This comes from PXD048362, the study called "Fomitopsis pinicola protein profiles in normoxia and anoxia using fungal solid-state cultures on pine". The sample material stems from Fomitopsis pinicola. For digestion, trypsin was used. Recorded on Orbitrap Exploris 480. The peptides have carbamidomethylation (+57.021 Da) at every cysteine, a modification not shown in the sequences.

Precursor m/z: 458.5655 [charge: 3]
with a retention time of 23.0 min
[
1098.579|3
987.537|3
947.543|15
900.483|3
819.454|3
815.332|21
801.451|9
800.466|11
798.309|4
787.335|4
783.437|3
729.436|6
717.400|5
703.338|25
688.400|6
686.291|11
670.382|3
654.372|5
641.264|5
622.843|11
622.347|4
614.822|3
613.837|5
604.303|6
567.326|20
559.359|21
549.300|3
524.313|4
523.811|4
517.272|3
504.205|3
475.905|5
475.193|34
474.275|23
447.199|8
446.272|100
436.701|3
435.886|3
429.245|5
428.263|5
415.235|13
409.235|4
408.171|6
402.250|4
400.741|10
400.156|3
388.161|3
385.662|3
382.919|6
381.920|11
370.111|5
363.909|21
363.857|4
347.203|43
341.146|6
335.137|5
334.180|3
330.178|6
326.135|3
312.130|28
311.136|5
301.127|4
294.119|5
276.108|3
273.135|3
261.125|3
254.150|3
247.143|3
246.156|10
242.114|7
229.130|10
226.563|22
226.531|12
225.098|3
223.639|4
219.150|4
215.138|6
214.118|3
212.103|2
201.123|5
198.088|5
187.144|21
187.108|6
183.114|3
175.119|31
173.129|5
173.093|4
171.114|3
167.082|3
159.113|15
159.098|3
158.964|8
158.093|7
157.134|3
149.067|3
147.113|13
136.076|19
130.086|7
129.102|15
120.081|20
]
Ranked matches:
#1 SSHYPNEIVTAR | very strong
PTMs: none
Chemical formula: C59H92N18O20
Monoisotopic mass: 1372.6735 Da
Explained intensity: 48%
Bond coverage: 8 of 11
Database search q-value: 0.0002
Protein: glutamine--fructose-6-phosphate transaminase (isomerizing) (FOMPIDRAFT_1025697, S8F1D6)
Neutral mass: 1372.675 Da
Peak annotations: 136.076 = imm. Y, 158.093 = y1-NH3, 173.093 = int. TA, 173.129 = int. VT-CO, 175.119 = y1, 183.114 = int. VT-H2O, 201.123 = int. VT, 212.103 = int. PN, 223.639 = y4 2+, 225.098 = int. SH, 229.130 = y2-NH3, 246.156 = y2, 261.125 = int. YP, 273.135 = int. HY-CO, 294.119 = b3-H2O, 301.127 = int. HY, 312.130 = b3, 330.178 = y3-NH3, 335.137 = b6-NH3 2+, 341.146 = int. PNE, 347.203 = y3, 388.161 = int. SHY, 408.171 = b7 2+, 428.263 = y4-H2O, 429.245 = y4-NH3, 446.272 = y4, 447.199 = a4, 475.193 = b4, 504.205 = int. YPNE, 559.359 = y5, 670.382 = y6-H2O, 686.291 = b6, 688.400 = y6, 787.335 = a7, 798.309 = b7-NH3, 815.332 = b7